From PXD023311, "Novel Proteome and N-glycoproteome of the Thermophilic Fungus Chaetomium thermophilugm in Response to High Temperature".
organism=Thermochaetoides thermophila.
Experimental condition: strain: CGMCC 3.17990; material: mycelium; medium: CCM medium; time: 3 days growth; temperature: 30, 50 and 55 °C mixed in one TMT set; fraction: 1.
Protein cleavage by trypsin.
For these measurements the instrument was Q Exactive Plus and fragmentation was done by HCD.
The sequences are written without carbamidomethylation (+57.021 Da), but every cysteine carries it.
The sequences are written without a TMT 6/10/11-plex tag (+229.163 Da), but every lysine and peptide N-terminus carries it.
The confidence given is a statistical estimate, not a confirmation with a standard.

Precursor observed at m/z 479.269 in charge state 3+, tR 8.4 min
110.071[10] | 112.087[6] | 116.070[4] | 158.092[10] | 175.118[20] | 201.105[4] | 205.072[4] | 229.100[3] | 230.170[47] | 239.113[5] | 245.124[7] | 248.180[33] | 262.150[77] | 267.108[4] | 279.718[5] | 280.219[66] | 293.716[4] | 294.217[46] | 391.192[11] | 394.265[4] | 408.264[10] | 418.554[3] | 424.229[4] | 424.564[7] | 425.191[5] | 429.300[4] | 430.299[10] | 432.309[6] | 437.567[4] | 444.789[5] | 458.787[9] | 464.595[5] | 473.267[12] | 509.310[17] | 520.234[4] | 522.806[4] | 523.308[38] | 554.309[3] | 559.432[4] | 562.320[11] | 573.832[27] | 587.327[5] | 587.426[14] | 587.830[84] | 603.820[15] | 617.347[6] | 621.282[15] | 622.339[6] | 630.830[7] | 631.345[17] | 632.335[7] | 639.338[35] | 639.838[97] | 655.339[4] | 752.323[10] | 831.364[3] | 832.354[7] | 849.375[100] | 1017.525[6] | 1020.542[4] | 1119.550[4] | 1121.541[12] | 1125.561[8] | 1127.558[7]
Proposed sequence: KPMTEESR
Conf.: 0.99
Calculated mass: 1434.7906 Da; Bonds covered: 7 of 7; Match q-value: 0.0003; Species: Chaetomium thermophilum
Annotated peaks: [(849.375, "y7"), (587.830, "b6++"), (262.150, "y2"), (230.170, "intact tag"), (294.217, "b1++"), (523.308, "b5++"), (175.118, "y1"), (631.345, "b7++"), (621.282, "y5"), (587.426, "b1"), (473.267, "parent-H2O+++"), (391.192, "y3"), (408.264, "b3++"), (158.092, "y1-NH3"), (752.323, "y6"), (458.787, "b4++"), (245.124, "y2-NH3"), (832.354, "y7-NH3"), (112.087, "immonium R-NH3"), (622.339, "b7-H2O++"), (425.191, "y7++"), (559.432, "a1"), (520.234, "y4"), (201.105, "int(PM-CO)"), (229.100, "int(PM)"), (831.364, "y7-H2O")]